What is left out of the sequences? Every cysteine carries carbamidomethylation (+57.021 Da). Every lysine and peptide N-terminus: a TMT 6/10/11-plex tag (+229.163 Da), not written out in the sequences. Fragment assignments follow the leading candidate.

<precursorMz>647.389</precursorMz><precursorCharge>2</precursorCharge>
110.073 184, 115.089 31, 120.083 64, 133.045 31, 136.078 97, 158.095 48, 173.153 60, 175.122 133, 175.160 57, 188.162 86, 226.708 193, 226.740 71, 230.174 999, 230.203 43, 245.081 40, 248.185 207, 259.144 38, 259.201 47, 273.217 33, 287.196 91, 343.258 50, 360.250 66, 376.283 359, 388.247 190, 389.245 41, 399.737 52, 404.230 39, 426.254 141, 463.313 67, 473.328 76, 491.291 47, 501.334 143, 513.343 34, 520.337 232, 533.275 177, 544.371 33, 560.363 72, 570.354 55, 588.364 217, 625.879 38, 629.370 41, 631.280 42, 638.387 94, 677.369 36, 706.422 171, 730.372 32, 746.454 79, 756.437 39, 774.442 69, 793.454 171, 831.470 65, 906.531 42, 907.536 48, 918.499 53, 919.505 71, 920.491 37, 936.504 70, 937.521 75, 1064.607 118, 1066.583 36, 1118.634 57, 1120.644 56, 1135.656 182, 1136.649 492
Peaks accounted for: y1 +K at 376.283, y2 +S at 463.313, y3 +G at 520.337, y4 +W at 706.422, y5 +S at 793.454, y6 +L at 906.531, b1 +G at 287.196, b2 +T at 388.247, b3 +L at 501.334, b4 +S at 588.364, b5 +W at 774.442, b6 +G at 831.470, b7 +S at 918.499, b4-H2O at 570.354, b5-H2O at 756.437, a1 at 259.201, a2 at 360.250, a3 at 473.328, a4 at 560.363, a5 at 746.454, precursor-H2O^2 at 638.387, tag ion at 230.174, b2 iso1 at 389.245, y6 iso1 at 907.536
Top hit: GTLSWGSK - almost certain
Chemical formula: C53[13C]8H98N12[15N]2O16
Bond coverage: 7 of 7
Neutral mass: 1292.763 Da
Residues whose order the peaks leave open: none

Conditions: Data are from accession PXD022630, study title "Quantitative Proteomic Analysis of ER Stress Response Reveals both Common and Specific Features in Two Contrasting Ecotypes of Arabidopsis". The analysed material came from Arabidopsis thaliana. Sample conditions: material: whole seedlings. The proteins underwent trypsin digestion. MS/MS on Q Exactive, fragmentation by HCD.